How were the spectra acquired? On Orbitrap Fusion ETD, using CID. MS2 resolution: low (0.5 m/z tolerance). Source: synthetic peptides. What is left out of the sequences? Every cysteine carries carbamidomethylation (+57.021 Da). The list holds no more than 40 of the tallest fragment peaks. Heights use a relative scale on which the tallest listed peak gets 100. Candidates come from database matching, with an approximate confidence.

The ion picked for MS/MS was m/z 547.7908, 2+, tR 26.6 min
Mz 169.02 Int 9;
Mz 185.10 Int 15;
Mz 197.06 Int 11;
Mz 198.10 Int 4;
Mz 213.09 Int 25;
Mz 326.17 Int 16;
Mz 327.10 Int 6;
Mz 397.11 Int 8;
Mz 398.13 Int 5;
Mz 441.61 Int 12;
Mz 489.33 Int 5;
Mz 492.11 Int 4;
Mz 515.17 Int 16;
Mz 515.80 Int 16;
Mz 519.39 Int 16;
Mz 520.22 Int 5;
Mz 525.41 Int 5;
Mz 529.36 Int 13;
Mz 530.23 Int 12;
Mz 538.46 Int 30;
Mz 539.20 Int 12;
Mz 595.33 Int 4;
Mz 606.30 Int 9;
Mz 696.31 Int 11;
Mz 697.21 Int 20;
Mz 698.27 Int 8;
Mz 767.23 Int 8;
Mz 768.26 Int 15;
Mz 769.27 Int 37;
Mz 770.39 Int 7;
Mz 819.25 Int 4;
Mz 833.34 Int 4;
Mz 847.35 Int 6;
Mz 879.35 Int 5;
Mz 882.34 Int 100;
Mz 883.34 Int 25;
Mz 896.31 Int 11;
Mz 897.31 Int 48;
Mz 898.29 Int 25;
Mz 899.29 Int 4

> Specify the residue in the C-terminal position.
Lysine, i.e. K.

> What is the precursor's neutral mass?
That works out to 1093.567 Da: (m/z − 1.00728) × 2.

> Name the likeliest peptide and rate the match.
LVIYNEDTK (prob. 0.99)

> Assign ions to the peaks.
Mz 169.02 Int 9 ?;
Mz 185.10 Int 15 a2;
Mz 197.06 Int 11 ?;
Mz 198.10 Int 4 ?;
Mz 213.09 Int 25 b2;
Mz 326.17 Int 16 b3;
Mz 327.10 Int 6 ?;
Mz 397.11 Int 8 ?;
Mz 398.13 Int 5 ?;
Mz 441.61 Int 12 y7++;
Mz 489.33 Int 5 b4;
Mz 492.11 Int 4 y4;
Mz 515.17 Int 16 ?;
Mz 515.80 Int 16 ?;
Mz 519.39 Int 16 ?;
Mz 520.22 Int 5 ?;
Mz 525.41 Int 5 ?;
Mz 529.36 Int 13 ?;
Mz 530.23 Int 12 ?;
Mz 538.46 Int 30 p-H2O++;
Mz 539.20 Int 12 ?;
Mz 595.33 Int 4 ?;
Mz 606.30 Int 9 y5;
Mz 696.31 Int 11 ?;
Mz 697.21 Int 20 ?;
Mz 698.27 Int 8 ?;
Mz 767.23 Int 8 ?;
Mz 768.26 Int 15 ?;
Mz 769.27 Int 37 y6;
Mz 770.39 Int 7 y6 iso1;
Mz 819.25 Int 4 ?;
Mz 833.34 Int 4 ?;
Mz 847.35 Int 6 b7;
Mz 879.35 Int 5 ?;
Mz 882.34 Int 100 y7;
Mz 883.34 Int 25 y7 iso1;
Mz 896.31 Int 11 ?;
Mz 897.31 Int 48 ?;
Mz 898.29 Int 25 ?;
Mz 899.29 Int 4 ?